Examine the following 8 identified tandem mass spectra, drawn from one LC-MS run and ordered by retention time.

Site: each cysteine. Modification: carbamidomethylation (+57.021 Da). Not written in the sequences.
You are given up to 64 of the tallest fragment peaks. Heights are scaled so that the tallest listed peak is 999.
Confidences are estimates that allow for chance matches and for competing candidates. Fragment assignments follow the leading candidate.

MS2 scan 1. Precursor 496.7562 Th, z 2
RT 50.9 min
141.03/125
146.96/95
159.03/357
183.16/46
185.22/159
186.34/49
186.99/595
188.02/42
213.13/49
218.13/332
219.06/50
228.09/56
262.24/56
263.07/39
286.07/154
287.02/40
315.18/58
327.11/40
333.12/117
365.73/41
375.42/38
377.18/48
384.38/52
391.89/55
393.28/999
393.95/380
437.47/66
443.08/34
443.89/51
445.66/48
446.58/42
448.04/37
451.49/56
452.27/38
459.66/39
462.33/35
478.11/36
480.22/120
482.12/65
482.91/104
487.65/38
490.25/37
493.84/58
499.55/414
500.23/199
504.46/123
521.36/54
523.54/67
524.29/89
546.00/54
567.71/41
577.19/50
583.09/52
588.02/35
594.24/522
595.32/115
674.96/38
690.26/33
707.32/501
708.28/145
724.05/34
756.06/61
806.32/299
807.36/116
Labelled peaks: y1 +K at 146.96, y2 +A at 218.13, y3 +D at 333.12, y4 +F at 480.22, y5 +N at 594.24, y6 +I at 707.32, y7 +V at 806.32, b2 +GE at 186.99, b3 +V at 286.07, y3-H2O at 315.18, y5-NH3 at 577.19, y6-NH3 at 690.26, a2 at 159.03, y5 13C at 595.32, y6 13C at 708.28, y7 13C at 807.36
ID: GEVINFDAK (99%)
Calculated monoisotopic mass: 991.4975 Da | Precursor error: +0.4 ppm | Matched intensity: 45% | Bonds covered: 7 of 8 | Taxon: Filifactor alocis | Residues whose order the peaks leave open: G1-E2

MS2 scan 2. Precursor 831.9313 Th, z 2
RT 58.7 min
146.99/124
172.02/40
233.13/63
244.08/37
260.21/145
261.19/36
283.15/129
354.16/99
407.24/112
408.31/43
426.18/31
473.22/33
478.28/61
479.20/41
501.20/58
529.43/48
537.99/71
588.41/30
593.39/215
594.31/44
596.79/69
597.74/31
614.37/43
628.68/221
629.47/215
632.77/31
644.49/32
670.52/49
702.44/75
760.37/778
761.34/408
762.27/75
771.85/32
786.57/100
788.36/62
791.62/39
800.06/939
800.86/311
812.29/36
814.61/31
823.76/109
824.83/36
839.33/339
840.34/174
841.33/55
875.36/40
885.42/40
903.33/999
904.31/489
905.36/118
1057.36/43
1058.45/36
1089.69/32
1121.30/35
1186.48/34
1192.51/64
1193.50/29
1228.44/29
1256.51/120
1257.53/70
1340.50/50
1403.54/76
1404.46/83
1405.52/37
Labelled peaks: y1 +K at 146.99, y2 +I at 260.21, y3 +F at 407.24, y4 +A at 478.28, y7 +PGQ at 760.37, b6 at 788.36, b7 +D at 903.33, b9 +PG at 1057.36, b10^2+ +Q at 593.39, b11 +A at 1256.51, b11^2+ at 628.68, b12 +F at 1403.54, b7-H2O at 885.42, a2 at 233.13, precursor-NH3^2+ at 823.76, y3 13C at 408.31, y7 13C at 761.34, b7 13C at 904.31, b9 13C at 1058.45, b11 13C at 1257.53, b12 13C at 1404.46
ID: M[Oxidation]IREEIDPGQAFIK (99%)
Calculated monoisotopic mass: 1661.8447 Da | Precursor error: +2.0 ppm | Matched intensity: 53% | Bonds covered: 7 of 13 | Taxon: Filifactor alocis | Residues whose order the peaks leave open: M1-I6, P8-G9

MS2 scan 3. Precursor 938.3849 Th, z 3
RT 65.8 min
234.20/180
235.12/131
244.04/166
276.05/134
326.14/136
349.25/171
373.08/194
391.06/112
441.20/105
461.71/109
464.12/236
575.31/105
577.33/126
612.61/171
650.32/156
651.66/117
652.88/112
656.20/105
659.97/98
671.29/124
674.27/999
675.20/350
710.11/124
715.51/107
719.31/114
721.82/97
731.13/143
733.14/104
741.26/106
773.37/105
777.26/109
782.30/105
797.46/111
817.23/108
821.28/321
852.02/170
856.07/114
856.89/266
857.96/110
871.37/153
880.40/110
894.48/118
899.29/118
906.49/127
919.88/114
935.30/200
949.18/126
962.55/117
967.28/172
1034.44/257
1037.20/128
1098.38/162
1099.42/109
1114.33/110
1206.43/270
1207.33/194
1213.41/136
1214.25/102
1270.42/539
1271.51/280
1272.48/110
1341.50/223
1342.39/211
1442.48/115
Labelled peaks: y2 +SK at 234.20, y4 +DD at 464.12, y5 +I at 577.33, y6 +P at 674.27, y7 +M[Oxidation] at 821.28, y8 +N at 935.30, y9 +Y at 1098.38, y10 +D at 1213.41, y11 +G at 1270.42, y12 +A at 1341.50, y12^2+ at 671.29, y13 +T at 1442.48, y13^2+ at 721.82, b3 +GVS at 244.04, b4 +M[Oxidation] at 391.06, b10 at 967.28, b11 +F at 1114.33, y6-H2O at 656.20, b4-H2O at 373.08, b8-H2O at 733.14, b10-H2O at 949.18, y6 13C at 675.20, y9 13C at 1099.42, y10 13C at 1214.25, y11 13C at 1271.51, y12 13C at 1342.39
ID: GVSM[Oxidation]SDGTTDFQETAGDYNM[Oxidation]PIDDSK (99%)
Calculated monoisotopic mass: 2812.1328 Da | Precursor error: +0.0 ppm | Matched intensity: 52% | Bonds covered: 15 of 25 | Taxon: Filifactor alocis | Residues whose order the peaks leave open: G1-S3, S5-D10, Q12-E13, S25-K26

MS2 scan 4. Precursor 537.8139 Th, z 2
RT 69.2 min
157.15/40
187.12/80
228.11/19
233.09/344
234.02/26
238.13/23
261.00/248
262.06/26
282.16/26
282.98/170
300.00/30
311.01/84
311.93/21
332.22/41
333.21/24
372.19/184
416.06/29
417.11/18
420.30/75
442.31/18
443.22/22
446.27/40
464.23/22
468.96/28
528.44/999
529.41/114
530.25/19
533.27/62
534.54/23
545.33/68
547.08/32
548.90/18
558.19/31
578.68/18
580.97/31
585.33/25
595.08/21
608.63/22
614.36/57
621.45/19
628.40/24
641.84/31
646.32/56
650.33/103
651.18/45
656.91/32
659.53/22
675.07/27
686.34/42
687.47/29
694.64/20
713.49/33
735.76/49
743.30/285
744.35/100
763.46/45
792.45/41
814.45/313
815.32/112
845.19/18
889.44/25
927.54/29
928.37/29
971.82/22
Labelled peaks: y4 at 420.30, y5 +I at 533.27, y6 +L at 646.32, y7 +P at 743.30, y7^2+ at 372.19, y8 +A at 814.45, y9 +L at 927.54, y9^2+ at 464.23, b2 +FL at 261.00, b3 +A at 332.22, y6-H2O at 628.40, a2 at 233.09, precursor-H2O^2+ at 528.44, y7 13C at 744.35, y8 13C at 815.32
ID: FLAPLISGEK (99%)
Calculated monoisotopic mass: 1073.6121 Da | Precursor error: +1.1 ppm | Matched intensity: 61% | Bonds covered: 6 of 9 | Taxon: Filifactor alocis | Residues whose order the peaks leave open: S7-K10

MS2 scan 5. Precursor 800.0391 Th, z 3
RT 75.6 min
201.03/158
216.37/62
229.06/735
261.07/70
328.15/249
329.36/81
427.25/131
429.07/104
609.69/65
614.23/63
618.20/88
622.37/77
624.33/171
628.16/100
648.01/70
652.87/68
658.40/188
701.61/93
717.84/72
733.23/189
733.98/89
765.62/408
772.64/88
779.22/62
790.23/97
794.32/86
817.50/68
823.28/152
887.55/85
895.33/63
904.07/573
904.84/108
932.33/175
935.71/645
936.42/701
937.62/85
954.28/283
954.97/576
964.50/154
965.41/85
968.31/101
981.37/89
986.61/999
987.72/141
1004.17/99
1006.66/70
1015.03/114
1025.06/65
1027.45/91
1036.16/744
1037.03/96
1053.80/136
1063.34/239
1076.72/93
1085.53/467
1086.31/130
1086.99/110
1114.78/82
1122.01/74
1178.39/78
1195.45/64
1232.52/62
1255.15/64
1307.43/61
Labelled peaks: y7 at 817.50, y8 +M[Oxidation] at 964.50, y10 +DV at 1178.39, y11^2+ +G at 618.20, y13^2+ +YM at 765.62, y14^2+ +D at 823.28, y15^2+ +E at 887.55, y16^2+ +P at 935.71, y16^3+ at 624.33, y17^2+ +T at 986.61, y18^2+ +V at 1036.16, y19^2+ +V at 1085.53, b2 +VE at 229.06, b3 +V at 328.15, b4 +V at 427.25, b13^2+ at 717.84, a2 at 201.03, y18-NH3^2+ or y18-H2O^2+ at 1027.45, precursor-H2O^3+ at 794.32, y8 13C at 965.41
ID: VEVVTPEDYMGDVM[Oxidation]GDLNSRR (95%)
Calculated monoisotopic mass: 2397.0941 Da | Precursor error: +0.6 ppm | Matched intensity: 48% | Bonds covered: 11 of 20 | Taxon: Filifactor alocis | Residues whose order the peaks leave open: V1-E2, Y9-M10, D12-V13, G15-R21

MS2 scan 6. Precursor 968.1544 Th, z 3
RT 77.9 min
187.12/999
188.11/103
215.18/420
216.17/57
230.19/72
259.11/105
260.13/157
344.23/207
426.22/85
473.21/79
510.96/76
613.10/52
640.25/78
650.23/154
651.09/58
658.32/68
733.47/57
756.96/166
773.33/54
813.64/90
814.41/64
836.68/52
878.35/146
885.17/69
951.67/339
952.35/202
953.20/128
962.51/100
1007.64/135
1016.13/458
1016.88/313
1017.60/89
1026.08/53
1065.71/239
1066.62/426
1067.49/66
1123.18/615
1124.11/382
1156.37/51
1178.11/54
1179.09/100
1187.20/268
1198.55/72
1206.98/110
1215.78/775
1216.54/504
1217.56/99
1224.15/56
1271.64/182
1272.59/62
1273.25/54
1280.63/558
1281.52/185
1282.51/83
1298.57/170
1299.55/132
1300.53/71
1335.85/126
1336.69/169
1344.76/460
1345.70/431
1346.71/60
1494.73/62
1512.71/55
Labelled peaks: y2 +KL at 260.13, y13 at 1298.57, y13^2+ at 650.23, y15 +VD at 1512.71, y15^2+ at 756.96, y16^2+ +I at 813.64, y17^2+ +E at 878.35, y18^2+ +F at 951.67, y19^2+ +E at 1016.13, y20^2+ +V at 1065.71, y21^2+ +D at 1123.18, y22^2+ +Q at 1187.20, y23^2+ +G at 1215.78, y24^2+ +E at 1280.63, y25^2+ +E at 1344.76, b2 +TL at 215.18, b4 +EE at 473.21, b6 +GQ at 658.32, b7 +D at 773.33, y15-H2O at 1494.73, y22-H2O^2+ at 1178.11, y25-H2O^2+ at 1335.85, b6-H2O at 640.25, a2 at 187.12, b3 or y3-NH3 at 344.23, precursor-H2O^3+ at 962.51, y13 13C at 1299.55
ID: TLEEGQDVEFEIVDGARGPQASNVTKL (99%)
Calculated monoisotopic mass: 2901.4356 Da | Precursor error: +2.0 ppm | Matched intensity: 59% | Bonds covered: 13 of 26 | Taxon: Filifactor alocis | Residues whose order the peaks leave open: T1-L2, V13-D14, G15-T25, K26-L27

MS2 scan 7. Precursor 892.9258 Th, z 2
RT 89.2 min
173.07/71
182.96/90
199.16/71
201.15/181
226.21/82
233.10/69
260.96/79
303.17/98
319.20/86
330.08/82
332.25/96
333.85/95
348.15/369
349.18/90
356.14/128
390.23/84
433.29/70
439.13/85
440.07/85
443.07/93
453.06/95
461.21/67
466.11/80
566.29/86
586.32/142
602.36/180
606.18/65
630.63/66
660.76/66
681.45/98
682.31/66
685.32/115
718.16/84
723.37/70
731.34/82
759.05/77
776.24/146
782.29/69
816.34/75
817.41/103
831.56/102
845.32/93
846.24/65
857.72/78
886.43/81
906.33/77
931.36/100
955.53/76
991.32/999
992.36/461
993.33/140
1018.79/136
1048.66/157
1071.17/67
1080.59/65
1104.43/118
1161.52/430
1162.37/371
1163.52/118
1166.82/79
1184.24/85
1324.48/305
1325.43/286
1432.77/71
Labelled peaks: y3 +YEK at 439.13, y4 +Y at 602.36, y5 +E at 731.34, y7 +PY at 991.32, y8 +I at 1104.43, y9 +G at 1161.52, y10 +Y at 1324.48, b2 +EA at 201.15, b3 +F at 348.15, b4 +L at 461.21, b6 +YG at 681.45, b2-H2O at 182.96, b3-H2O at 330.08, b4-H2O at 443.07, b5-H2O at 606.18, b7-H2O at 776.24, a2 at 173.07, a4 at 433.29, y7 13C at 992.36, y9 13C at 1162.37, y10 13C at 1325.43
ID: EAFLYGIPYEYYEK (99%)
Calculated monoisotopic mass: 1783.8345 Da | Precursor error: +1.4 ppm | Matched intensity: 55% | Bonds covered: 9 of 13 | Taxon: Filifactor alocis | Residues whose order the peaks leave open: E1-A2, P8-Y9, Y12-K14

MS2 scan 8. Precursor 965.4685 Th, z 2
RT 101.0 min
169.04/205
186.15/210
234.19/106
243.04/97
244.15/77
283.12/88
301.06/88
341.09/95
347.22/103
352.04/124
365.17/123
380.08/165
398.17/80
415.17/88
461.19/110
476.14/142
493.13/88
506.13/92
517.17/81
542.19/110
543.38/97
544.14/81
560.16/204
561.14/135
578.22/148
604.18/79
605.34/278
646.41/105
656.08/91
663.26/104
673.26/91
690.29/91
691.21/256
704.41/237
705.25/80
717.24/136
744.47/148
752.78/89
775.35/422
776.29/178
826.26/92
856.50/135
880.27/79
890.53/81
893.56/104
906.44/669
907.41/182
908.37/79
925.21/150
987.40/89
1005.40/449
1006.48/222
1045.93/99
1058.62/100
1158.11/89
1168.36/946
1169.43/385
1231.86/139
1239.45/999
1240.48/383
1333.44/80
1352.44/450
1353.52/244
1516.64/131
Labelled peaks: y2 +SK at 234.19, y3 +L at 347.22, y4 +E at 476.14, y5 +E at 605.34, y6 +V at 704.41, y7 +A at 775.35, y8 +M at 906.44, y9 +V at 1005.40, y10 +Y at 1168.36, y11 +A at 1239.45, y12 +L at 1352.44, b2 +GQ at 186.15, b3 +G at 243.04, b5 +GD at 415.17, b6 +Y at 578.22, b7 +L at 691.21, b9 +AY at 925.21, y9-H2O at 987.40, b2-NH3 at 169.04, b4-NH3 at 283.12, b5-NH3 at 398.17, b6-H2O at 560.16, b7-H2O at 673.26, a7 at 663.26, y6 13C at 705.25, y7 13C at 776.29, y8 13C at 907.41, y9 13C at 1006.48, y10 13C at 1169.43, y11 13C at 1240.48, y12 13C at 1353.52
ID: GQGGDYLAYVMAVEELSK (99%)
Calculated monoisotopic mass: 1928.9190 Da | Precursor error: +1.8 ppm | Matched intensity: 71% | Bonds covered: 14 of 17 | Taxon: Filifactor alocis | Residues whose order the peaks leave open: G1-Q2, G4-D5, S17-K18

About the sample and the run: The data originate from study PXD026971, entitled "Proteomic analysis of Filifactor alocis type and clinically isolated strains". The sample is from Filifactor alocis. Sample details: material: cells; medium: fastidious anaerobe agar; time: 3 days; extract: tryptic digest (PreOmics iST). The protease used was trypsin. Spectra were acquired by HCD fragmentation; the instrument was Orbitrap Fusion. The fragment scans are low resolution (about ±0.5 m/z).